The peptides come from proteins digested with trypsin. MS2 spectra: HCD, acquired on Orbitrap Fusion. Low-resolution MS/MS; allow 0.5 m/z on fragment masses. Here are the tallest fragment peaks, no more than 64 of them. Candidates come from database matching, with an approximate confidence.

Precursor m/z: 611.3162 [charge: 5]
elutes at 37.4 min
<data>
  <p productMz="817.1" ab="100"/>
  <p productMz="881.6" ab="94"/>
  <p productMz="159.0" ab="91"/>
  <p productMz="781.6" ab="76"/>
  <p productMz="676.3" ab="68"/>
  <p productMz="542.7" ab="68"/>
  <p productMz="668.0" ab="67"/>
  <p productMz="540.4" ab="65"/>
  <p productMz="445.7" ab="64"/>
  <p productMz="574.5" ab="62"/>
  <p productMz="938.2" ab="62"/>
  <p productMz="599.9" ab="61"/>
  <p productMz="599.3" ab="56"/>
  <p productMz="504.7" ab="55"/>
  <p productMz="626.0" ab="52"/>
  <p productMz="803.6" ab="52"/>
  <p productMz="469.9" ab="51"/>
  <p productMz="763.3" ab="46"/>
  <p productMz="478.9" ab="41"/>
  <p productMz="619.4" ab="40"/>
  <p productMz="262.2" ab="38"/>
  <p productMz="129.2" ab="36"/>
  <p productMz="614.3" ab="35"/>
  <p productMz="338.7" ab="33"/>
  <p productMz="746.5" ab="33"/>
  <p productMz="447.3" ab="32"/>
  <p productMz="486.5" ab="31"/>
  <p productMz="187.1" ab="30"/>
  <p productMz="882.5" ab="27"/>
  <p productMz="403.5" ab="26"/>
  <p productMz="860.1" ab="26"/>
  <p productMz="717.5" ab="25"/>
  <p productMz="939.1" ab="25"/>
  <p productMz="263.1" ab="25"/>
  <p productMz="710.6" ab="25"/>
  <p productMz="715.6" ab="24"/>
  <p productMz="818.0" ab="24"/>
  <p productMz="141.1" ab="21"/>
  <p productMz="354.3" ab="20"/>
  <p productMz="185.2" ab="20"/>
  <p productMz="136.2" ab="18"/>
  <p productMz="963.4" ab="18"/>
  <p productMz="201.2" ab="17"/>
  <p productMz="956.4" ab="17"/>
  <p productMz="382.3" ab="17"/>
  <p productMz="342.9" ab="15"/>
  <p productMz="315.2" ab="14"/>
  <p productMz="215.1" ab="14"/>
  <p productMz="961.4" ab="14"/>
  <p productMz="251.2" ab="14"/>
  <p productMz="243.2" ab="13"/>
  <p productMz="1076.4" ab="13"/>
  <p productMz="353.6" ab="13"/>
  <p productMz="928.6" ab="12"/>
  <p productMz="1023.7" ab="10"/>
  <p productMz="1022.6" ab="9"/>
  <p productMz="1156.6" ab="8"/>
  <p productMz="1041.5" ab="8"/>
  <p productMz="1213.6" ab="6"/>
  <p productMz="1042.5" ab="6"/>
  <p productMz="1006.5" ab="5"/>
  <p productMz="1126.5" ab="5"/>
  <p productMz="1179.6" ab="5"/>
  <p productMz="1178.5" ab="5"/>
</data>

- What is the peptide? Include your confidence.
  ADWQVRHDAVLEAGGLHIIGTERHESR - 99%

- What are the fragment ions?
  159.0 (imm. W), 187.1 (b_2), 251.2 (b_4²⁺), 262.2 (y_2), 342.9 (y_5²⁺), 447.3 (b_7²⁺), 486.5 (y_8²⁺), 504.7 (b_8²⁺), 540.4 (b_9²⁺), 542.7 (y_9²⁺), 599.3 (y_10²⁺), 619.4 (b_17³⁺), 626.0 (y_17³⁺), 668.0 (y_11²⁺), 746.5 (b_13²⁺), 781.6 (y_14²⁺), 803.6 (b_15²⁺), 817.1 (y_15²⁺), 860.1 (b_16²⁺), 881.6 (y_16²⁺), 928.6 (b_17²⁺), 938.2 (y_17²⁺), 956.4 (y_25³⁺), 1041.5 (b_19²⁺), 1178.5 (b_10), 1179.6 (y_10-H2O)